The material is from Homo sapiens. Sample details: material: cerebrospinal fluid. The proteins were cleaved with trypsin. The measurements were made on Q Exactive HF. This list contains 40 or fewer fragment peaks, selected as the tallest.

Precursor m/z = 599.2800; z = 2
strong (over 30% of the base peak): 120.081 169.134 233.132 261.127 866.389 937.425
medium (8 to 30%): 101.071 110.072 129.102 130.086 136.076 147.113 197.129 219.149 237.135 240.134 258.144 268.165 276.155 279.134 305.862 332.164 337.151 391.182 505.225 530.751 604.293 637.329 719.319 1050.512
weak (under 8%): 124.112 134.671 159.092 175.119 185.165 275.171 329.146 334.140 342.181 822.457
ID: M[+15.9949]LAFDVNDEK
Certainty: 0.99
Alternatives: n/a
Formula: C51H80N12O19S
Mass error: +5.9 ppm
Intensity explained: 69%
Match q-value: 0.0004
Source protein: Alpha-1-acid glycoprotein 1 (ORM1, P02763)
Protein positions: 129-138
Organism: Homo sapiens
Observed mass: 1196.545 Da
Termini: one end was not made by the enzyme
Peak identities:
147.113,y1+ +K
276.155,y2+ +E
391.182,y3+ +D
505.225,y4+ +N
604.293,y5+ +V
719.319,y6+ +D
866.389,y7+ +F
937.425,y8+ +A
1050.512,y9+ +L
261.127,b2+ +M[+15.9949]L
332.164,b3+ +A
129.102,y1-H2O+
130.086,y1-NH3+
258.144,y2-H2O+
197.129,b2-CH4SO+
268.165,b3-CH4SO+
233.132,a2+
329.146,internal-DVN
334.140,internal-AFD
120.081,imm F